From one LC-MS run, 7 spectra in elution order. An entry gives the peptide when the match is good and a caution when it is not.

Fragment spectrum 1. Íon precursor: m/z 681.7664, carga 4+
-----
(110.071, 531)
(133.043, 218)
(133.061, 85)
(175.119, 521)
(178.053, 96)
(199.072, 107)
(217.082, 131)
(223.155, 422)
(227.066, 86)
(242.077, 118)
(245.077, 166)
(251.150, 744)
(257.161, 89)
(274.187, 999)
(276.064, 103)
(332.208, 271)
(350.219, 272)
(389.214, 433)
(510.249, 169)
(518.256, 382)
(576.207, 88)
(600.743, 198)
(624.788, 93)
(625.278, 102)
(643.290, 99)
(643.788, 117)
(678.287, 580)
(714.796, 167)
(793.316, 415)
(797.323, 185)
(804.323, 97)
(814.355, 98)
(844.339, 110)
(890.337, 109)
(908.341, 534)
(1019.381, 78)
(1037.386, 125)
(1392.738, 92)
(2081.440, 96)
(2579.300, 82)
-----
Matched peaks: y1 175.12, y2 274.19, y3 389.21, y4 518.26, y5 678.29, y6 793.32, y7 908.34, y8 1037.39, b2 251.15, b3 350.22, b4 510.25, b5 625.28, b7 797.32, b10++ 600.74, b12++ 714.80, b15++ 844.34, y2-NH3 257.16, y7-H2O 890.34, y8-H2O 1019.38, b3-H2O 332.21, a2 223.16, int(DE-CO) 217.08, int(DE-H2O) 227.07, int(DE) 245.08, int(C[+57.0215]N[+0.9840]) 276.06, immonium H 110.07, immonium C(cam) 133.04
Best hit: HLVC[+57.0215]N[+0.9840]GDKDC[+57.0215]LDGSDEDDC[+57.0215]EDVR
Estimated confidence: almost certain
Mods: carbamidomethylation on C4, deamidation on N5, carbamidomethylation on C10 and carbamidomethylation on C19 | Intensity explained: 87% | Residues whose order the peaks leave open: H1-L2, G6-D7, K8-C10, L11-D12, G13-D15

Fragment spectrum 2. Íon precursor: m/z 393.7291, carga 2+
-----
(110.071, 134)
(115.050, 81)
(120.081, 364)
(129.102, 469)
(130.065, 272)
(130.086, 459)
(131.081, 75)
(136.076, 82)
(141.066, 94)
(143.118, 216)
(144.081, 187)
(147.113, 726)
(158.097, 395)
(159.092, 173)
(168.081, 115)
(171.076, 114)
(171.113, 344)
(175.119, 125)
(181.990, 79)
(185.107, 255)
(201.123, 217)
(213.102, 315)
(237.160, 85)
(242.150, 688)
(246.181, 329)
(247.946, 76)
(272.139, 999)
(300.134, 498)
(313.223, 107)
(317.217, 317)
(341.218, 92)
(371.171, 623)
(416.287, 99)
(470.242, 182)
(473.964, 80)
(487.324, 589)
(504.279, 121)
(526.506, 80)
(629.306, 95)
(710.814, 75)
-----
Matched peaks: y1 147.11, y2 246.18, y3 317.22, y4 416.29, y5 487.32, b2 300.13, b3 371.17, b4 470.24, y1-H2O 129.10, y1-NH3 130.09, a2 272.14, int(AV-CO) 143.12, int(AV) 171.11, int(AVA) 242.15, int(AVAV) 341.22, immonium W 159.09
Best hit: [+26.0157]-SWAVAVK
Estimated confidence: highly likely
Mods: an acetaldehyde adduct on the N-terminus | Intensity explained: 65% | Residues whose order the peaks leave open: S1-W2

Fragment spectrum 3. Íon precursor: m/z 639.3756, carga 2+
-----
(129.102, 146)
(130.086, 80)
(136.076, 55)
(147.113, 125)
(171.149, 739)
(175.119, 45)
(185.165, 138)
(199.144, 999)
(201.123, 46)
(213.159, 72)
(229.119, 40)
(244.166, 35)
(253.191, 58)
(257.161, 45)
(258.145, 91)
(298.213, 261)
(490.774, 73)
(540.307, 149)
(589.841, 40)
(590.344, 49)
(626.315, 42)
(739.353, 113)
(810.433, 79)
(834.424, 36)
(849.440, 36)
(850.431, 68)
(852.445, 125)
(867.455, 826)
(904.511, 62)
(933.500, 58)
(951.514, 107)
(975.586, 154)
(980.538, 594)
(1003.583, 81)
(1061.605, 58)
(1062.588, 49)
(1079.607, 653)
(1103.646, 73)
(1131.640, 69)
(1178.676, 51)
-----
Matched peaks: y1 147.11, y5 626.32, y7 810.43, y8 867.46, y9 980.54, y9++ 490.77, y10 1079.61, y10++ 540.31, y11 1178.68, y11++ 589.84, b2 199.14, b3 298.21, b9 904.51, b10 1003.58, b11 1131.64, y1-H2O 129.10, y1-NH3 130.09, y2-H2O 257.16, y2-NH3 258.15, y8-H2O 849.44, y8-NH3 850.43, y10-H2O 1061.61, y10-NH3 1062.59, a2 171.15, a10 975.59, a11 1103.65, int(VI-CO) 185.17, int(TV) 201.12, int(VI) 213.16, y11++ isotope 590.34
Best hit: VVVIGALETVQK with a sodium ion in place of a proton (+21.982 Da); the site is not settled
Estimated confidence: highly likely

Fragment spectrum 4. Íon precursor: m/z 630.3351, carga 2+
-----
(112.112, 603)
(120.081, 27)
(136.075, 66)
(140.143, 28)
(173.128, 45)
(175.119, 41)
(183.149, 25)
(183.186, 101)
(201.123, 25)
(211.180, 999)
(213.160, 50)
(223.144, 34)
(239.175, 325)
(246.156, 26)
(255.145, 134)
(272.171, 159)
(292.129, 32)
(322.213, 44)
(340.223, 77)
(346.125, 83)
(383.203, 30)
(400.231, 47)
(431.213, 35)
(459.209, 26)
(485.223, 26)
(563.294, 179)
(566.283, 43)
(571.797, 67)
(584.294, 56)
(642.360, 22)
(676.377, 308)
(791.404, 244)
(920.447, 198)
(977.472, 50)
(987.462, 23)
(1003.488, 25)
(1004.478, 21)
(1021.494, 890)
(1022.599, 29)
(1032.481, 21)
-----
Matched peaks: y1 175.12, y2 272.17, y3 400.23, y4 563.29, y5 676.38, y6 791.40, y7 920.45, y8 1021.49, b2 239.18, b3 340.22, b5 584.29, y2-NH3 255.15, y3-NH3 383.20, y8-H2O 1003.49, y8-NH3 1004.48, b3-H2O 322.21, b5-H2O 566.28, a2 211.18, int(YQ) 292.13, int(TED) 346.13, int(LTED) 459.21, immonium Y 136.08
Best hit: [+26.0157]-VLTEDIYQPR
Estimated confidence: more likely than not

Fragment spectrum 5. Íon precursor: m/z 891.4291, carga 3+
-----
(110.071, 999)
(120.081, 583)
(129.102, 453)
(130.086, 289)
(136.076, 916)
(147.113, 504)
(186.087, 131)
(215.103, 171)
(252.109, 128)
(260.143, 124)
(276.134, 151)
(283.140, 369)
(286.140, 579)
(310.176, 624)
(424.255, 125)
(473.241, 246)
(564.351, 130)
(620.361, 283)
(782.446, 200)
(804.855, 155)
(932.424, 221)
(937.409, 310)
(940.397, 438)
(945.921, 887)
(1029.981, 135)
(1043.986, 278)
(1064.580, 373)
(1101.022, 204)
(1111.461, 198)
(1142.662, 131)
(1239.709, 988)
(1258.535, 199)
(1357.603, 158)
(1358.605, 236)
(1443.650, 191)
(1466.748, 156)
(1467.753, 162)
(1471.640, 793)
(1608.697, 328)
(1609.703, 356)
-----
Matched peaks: y1 147.11, y2 310.18, y3 473.24, y6 782.45, y9 1064.58, b8 940.40, b10 1111.46, b11 1258.54, b12 1357.60, b13 1471.64, b14 1608.70, b14++ 804.86, b17++ 945.92, b19++ 1043.99, y1-H2O 129.10, y1-NH3 130.09, b17-NH3++ 937.41, a13 1443.65, int(AN) 186.09, int(NH) 252.11, int(PAN) 283.14, int(NPVL) 424.26, immonium H 110.07, immonium F 120.08, immonium Y 136.08, b12 isotope 1358.61, b14 isotope 1609.70
Best hit: C[+39.9949]PFPSRPDNGFVNHPANPVLYYK
Estimated confidence: more likely than not

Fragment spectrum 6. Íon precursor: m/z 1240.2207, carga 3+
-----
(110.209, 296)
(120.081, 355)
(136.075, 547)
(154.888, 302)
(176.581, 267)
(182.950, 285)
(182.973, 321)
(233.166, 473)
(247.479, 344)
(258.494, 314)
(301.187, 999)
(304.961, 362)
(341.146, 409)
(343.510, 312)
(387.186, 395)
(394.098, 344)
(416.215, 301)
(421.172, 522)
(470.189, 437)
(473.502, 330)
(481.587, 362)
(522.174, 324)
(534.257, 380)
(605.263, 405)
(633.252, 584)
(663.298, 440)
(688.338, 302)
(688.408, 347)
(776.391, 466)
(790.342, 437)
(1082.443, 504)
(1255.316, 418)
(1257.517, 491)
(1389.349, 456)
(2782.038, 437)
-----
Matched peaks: y3 301.19, y4 416.22, y11 1257.52, b5 534.26, b7 776.39, a2 233.17, int(PDQ) 341.15, int(SDAL) 387.19, int(QEY) 421.17, int(EPDQ) 470.19, int(PDQEY) 633.25, immonium F 120.08, immonium Y 136.08
Best hit: IFSDALEPDQEYTYGQVVQFEC[+57.0215]NSGYM[+15.9949]LDGPK isolated at M+2
Estimated confidence: about even

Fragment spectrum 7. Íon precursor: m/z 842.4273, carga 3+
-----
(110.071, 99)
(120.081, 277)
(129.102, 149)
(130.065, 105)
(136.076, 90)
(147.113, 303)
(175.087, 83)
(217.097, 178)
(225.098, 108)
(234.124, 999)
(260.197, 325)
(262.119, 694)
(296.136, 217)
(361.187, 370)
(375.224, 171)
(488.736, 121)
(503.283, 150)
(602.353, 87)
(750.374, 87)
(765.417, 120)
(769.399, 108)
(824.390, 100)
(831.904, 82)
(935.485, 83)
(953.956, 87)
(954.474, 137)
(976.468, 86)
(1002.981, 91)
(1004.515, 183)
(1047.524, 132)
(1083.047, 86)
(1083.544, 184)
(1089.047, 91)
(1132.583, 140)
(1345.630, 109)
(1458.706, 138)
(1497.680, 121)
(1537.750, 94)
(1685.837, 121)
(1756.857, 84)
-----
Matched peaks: y1 147.11, y2 260.20, y3 375.22, y4 503.28, y5 602.35, y6 765.42, y11 1345.63, y12 1458.71, y14 1685.84, y15 1756.86, y16++ 935.49, y18++ 1047.52, y19++ 1083.05, y20++ 1132.58, b2 262.12, b3 361.19, b7 769.40, b9 954.47, b15++ 824.39, y1-H2O 129.10, b17-NH3++ 953.96, a2 234.12, int(SH) 225.10, int(ASH) 296.14, immonium H 110.07, immonium F 120.08, immonium Y 136.08, y19++ isotope 1083.54
Best hit: NFVASHIANILNSEDLYVQDLK, carrying a sodium ion in place of a proton (+21.982 Da) at an undetermined site
Estimated confidence: highly likely

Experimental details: Protein cleavage by trypsin. MS/MS acquired on Q Exactive.